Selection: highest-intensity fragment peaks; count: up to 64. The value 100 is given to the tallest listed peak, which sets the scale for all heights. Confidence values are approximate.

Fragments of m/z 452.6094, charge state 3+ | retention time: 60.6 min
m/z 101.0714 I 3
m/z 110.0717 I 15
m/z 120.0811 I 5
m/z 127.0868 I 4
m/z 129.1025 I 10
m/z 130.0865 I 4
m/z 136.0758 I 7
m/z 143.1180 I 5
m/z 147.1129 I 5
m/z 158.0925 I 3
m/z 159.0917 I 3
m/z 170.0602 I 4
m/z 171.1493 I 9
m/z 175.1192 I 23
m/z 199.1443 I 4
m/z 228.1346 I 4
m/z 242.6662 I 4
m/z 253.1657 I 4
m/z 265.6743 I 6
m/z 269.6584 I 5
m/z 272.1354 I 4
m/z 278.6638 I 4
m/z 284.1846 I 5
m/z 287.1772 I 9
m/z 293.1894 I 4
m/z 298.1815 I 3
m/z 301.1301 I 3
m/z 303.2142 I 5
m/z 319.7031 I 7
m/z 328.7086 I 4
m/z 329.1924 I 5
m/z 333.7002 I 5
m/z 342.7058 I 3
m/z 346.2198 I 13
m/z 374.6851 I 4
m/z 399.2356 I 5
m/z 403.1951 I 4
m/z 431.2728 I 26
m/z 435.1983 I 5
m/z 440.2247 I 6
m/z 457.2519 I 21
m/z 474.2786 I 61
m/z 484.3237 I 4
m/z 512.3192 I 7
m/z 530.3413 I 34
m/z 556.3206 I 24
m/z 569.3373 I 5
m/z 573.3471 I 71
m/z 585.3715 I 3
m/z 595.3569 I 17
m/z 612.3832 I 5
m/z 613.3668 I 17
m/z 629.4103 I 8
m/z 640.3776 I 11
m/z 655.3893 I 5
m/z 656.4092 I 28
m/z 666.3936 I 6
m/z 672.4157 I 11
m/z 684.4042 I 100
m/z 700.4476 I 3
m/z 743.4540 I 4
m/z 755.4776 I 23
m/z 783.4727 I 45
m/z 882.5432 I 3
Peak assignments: 101.0714 (imm. Q), 127.0868 (b2-NH3(2+)), 158.0925 (y1-NH3), 171.1493 (internal VV-CO), 175.1192 (y1), 199.1443 (internal VV), 228.1346 (internal VQ), 253.1657 (b2-NH3), 278.6638 (y4-NH3(2+)), 287.1772 (y4(2+)), 298.1815 (b5-H2O(2+)), 329.1924 (y2-NH3), 333.7002 (b6-H2O(2+)), 342.7058 (b6(2+)), 346.2198 (y2), 399.2356 (b3), 457.2519 (y3-NH3), 474.2786 (y3), 484.3237 (a4), 512.3192 (b4), 556.3206 (y4-NH3), 573.3471 (y4), 585.3715 (a5), 595.3569 (b5-H2O), 613.3668 (b5), 655.3893 (y5-NH3), 656.4092 (a6), 666.3936 (b6-H2O), 672.4157 (y5), 684.4042 (b6), 743.4540 (y6), 755.4776 (a7), 783.4727 (b7), 882.5432 (b8)
Putative peptide: IRELTAVVQK[+43.0058]R, fairly high
Molecular formula: C58H106N20O17; Precursor mass error: +1.4 ppm; Share of listed intensity explained: 72%; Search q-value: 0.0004; Measured neutral mass: 1354.806 Da; Residues the ladder does not order: I1-E3

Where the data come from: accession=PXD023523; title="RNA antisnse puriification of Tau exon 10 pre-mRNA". Species: Homo sapiens. Recorded for this sample: strain: SH-SY5Y; material: cells; genotype: stably expressing Tau minigene; treatment: Tau minigene pre-mRNA probe pull-down; extract: RNA antisense purification after UV crosslinking. The digest was prepared with trypsin. For these measurements the instrument was Q Exactive HF and fragmentation was done by HCD.